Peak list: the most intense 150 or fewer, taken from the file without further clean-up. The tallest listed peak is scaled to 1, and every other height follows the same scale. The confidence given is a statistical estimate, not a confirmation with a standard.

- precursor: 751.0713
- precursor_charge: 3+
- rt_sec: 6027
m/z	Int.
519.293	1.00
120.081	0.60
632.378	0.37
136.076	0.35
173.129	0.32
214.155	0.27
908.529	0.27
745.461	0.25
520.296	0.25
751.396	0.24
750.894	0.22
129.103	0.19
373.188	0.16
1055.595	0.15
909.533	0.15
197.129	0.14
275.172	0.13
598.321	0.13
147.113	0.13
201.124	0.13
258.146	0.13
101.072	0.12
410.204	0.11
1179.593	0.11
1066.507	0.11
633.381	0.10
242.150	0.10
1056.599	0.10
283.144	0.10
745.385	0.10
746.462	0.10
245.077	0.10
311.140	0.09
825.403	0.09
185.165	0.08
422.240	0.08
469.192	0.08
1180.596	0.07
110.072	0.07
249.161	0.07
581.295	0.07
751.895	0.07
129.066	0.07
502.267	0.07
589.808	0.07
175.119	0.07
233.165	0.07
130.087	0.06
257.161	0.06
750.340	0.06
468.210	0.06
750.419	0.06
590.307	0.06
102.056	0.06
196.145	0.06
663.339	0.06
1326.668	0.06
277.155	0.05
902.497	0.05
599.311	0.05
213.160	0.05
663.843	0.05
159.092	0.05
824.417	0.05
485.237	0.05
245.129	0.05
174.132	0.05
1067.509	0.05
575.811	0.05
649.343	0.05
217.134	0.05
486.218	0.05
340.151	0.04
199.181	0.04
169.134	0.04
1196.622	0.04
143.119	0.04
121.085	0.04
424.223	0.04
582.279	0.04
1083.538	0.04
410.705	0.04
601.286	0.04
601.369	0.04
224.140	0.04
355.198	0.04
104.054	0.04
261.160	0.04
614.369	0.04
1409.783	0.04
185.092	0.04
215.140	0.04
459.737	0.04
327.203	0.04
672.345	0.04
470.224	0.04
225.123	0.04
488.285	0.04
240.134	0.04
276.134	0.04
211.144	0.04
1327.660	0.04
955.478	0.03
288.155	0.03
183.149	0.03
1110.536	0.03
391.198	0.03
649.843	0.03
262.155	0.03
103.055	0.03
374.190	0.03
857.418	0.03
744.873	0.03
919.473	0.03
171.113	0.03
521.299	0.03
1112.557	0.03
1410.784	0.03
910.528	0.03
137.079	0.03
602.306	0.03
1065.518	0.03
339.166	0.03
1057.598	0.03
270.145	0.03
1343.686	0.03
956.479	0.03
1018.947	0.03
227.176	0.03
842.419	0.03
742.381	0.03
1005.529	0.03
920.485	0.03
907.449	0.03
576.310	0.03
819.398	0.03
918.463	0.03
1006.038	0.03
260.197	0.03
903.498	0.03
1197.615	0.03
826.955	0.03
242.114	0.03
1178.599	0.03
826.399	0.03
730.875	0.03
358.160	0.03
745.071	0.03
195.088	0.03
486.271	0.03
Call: QIDEIKDPSGLFYILPFQK - near certain
Mass error: -0.7 ppm; Matched intensity: 70%; Backbone bonds with an ion: 13 of 18; Organism: Homo sapiens
Labelled peaks: 101.072 is a1, 102.056 is immonium E, 120.081 is immonium F, 121.085 is immonium F 13C, 129.103 is y1-H2O, 130.087 is y1-NH3, 136.076 is immonium Y, 137.079 is immonium Y 13C, 143.119 is GL-CO internal, 147.113 is y1, 171.113 is GL internal, 183.149 is LP-CO internal, 185.092 is PS internal, 199.181 is IL-CO internal, 211.144 is LP internal, 214.155 is a2, 217.134 is PF-CO internal, 224.140 is b2-H2O, 225.123 is b2-NH3, 227.176 is IL internal, 233.165 is LF-CO internal, 242.114 is PSG internal, 242.150 is b2, 245.077 is DE internal, 245.129 is PF internal, 249.161 is YI-CO internal, 257.161 is y2-H2O, 258.146 is y2-NH3, 261.160 is LF internal, 275.172 is y2, 276.134 is FQ internal, 277.155 is YI internal, 283.144 is FY-CO internal, 311.140 is FY internal, 339.166 is b3-H2O, 340.151 is b3-NH3, 355.198 is b6-H2O 2+, 358.160 is IDE internal, 373.188 is PFQ internal, 374.190 is PFQ internal 13C, 422.240 is y3, 424.223 is LFY internal, 468.210 is b4-H2O, 469.192 is b4-NH3, 486.218 is b4, 486.271 is LPFQ internal, 502.267 is y4-NH3, 519.293 is y4, 520.296 is y4 13C, 521.299 is y4 13C2, 581.295 is b5-H2O, 582.279 is b5-NH3, 589.808 is b11-H2O 2+, 590.307 is b11-H2O 2+ 13C, 632.378 is y5, 633.381 is y5 13C, 663.339 is b12-H2O 2+, 663.843 is b12-H2O 2+ 13C, 672.345 is b12 2+, 744.873 is b13-H2O 2+, 745.071 is prec-H2O 3+, 745.461 is y6, 746.462 is y6 13C, 824.417 is b7-H2O, 825.403 is b7-NH3, 826.399 is b7-NH3 13C, 826.955 is y14 2+, 842.419 is b7, 908.529 is y7, 909.533 is y7 13C, 910.528 is y7 13C2, 1005.529 is y17 2+, 1006.038 is y17 2+ 13C, 1055.595 is y8, 1056.599 is y8 13C, 1057.598 is y8 13C2, 1065.518 is b10-H2O, 1066.507 is b10-NH3, 1067.509 is b10-NH3 13C, 1083.538 is b10, 1178.599 is b11-H2O, 1179.593 is b11-NH3, 1180.596 is b11-NH3 13C, 1196.622 is b11, 1197.615 is b11 13C, 1326.668 is b12-NH3, 1327.660 is b12-NH3 13C, 1343.686 is b12, 1409.783 is y12, 1410.784 is y12 13C

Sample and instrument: The material is from Homo sapiens. Conditions of this sample: material: bladder tissue; method: LC-MS/MS, Q Exactive HF. Fragmentation by HCD.